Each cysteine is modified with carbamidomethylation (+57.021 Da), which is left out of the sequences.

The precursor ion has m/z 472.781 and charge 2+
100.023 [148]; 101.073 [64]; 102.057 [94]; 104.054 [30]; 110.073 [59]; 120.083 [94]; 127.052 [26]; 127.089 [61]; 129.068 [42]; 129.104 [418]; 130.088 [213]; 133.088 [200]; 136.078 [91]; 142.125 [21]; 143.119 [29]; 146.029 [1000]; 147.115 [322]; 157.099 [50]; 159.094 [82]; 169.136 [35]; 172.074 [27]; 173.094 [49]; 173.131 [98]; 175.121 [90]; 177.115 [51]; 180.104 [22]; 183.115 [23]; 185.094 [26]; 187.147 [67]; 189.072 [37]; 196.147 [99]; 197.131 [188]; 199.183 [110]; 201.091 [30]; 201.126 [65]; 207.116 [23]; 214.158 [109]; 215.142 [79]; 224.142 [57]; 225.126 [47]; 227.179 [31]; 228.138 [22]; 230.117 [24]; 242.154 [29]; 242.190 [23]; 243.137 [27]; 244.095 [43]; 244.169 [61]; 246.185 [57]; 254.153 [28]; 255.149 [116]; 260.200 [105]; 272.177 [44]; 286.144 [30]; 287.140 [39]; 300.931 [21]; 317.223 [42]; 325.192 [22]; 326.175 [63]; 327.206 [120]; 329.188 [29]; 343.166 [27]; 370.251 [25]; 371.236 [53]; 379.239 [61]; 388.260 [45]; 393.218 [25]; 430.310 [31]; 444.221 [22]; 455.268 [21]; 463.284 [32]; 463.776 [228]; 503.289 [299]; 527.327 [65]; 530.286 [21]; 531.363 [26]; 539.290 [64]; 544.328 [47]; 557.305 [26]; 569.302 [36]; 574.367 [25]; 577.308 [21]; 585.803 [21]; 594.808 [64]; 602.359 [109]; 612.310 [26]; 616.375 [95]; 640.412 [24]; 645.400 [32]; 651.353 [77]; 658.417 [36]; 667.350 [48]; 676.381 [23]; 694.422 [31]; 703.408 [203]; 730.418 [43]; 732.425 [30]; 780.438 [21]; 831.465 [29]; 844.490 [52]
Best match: QLTVDQLK
Reliability: 0.99
Formula: C41H73N11O14
Intensity explained: 35%
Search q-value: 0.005
Residues the ladder does not order: Q1-L2
Peak annotations:
147.115,y1
260.200,y2
388.260,y3
503.289,y4
602.359,y5
703.408,y6
242.154,b2
557.305,b5
129.104,y1-H2O
130.088,y1-NH3
242.190,y2-H2O
370.251,y3-H2O
371.236,y3-NH3
224.142,b2-H2O
225.126,b2-NH3
325.192,b3-H2O
326.175,b3-NH3
539.290,b5-H2O
667.350,b6-H2O
780.438,b7-H2O
101.073,a1
214.158,a2
463.776,precursor-H2O²⁺
343.166,int. VDQ

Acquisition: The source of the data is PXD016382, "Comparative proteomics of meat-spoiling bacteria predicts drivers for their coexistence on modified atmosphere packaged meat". Sample details: material: bacterial cells; medium: meat simulation medium; time: exponential growth phase. Proteins were proteolysed with trypsin. The fragmentation method was HCD, and the measurements were made on Q Exactive HF-X.